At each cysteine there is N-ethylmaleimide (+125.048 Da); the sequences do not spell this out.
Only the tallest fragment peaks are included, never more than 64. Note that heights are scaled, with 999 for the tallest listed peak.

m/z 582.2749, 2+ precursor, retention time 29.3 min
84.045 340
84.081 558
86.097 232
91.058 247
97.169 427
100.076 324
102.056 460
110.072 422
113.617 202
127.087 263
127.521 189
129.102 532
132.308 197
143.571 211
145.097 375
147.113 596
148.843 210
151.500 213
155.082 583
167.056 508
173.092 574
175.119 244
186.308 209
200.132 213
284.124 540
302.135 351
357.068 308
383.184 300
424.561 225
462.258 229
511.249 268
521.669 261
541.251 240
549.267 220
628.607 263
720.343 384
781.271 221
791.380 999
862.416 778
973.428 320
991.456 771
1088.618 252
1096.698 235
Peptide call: ATEAAQ[Deamidated]ESVEK (firm, 98%)
Modifications: deamidation on Q6
Molecular formula: C47H78N12O22
Explained intensity: 52%
Cleavages seen: 6 of 10
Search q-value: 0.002
Source protein: Serine/threonine-protein phosphatase 4 regulatory subunit 2 (PPP4R2r, Q9W2U4)
Species: Drosophila melanogaster
Precursor neutral mass: 1162.535 Da
Residues whose order the peaks leave open: A1-T2, Q6-E7, S8-E10
Peak labels:
imm. E-H2O 84.045
imm. K-NH3 84.081
imm. E 102.056
y1-H2O 129.102
a2 145.097
y1 147.113
b2-H2O 155.082
b2 173.092
b3-H2O 284.124
b3 302.135
y4 462.258
y6 720.343
y7 791.380
y8 862.416
y9 991.456

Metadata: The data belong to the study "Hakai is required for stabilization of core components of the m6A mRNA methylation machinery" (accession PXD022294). Source organism: Drosophila melanogaster. Recorded for this sample: strain: S2R+; material: cells; genotype: control knockdown (lacZ dsRNA). The digest was prepared with trypsin. The instrument in this experiment was Q Exactive Plus; ions were fragmented by HCD.